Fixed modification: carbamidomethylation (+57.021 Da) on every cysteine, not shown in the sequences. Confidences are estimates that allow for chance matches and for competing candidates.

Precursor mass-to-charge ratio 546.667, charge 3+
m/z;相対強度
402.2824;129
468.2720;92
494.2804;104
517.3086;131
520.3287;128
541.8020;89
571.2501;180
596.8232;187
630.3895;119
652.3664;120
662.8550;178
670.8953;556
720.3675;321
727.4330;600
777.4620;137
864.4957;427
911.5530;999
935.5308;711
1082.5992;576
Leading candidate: no peptide assigned
Observed mass: 1636.979 Da

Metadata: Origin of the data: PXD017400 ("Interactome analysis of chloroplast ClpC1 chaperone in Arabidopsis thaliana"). Source species: Arabidopsis thaliana. Sample details: material: rosette leaf, StrepTactin affinity eluate. Digestion enzyme: trypsin. Instrument: Q Exactive.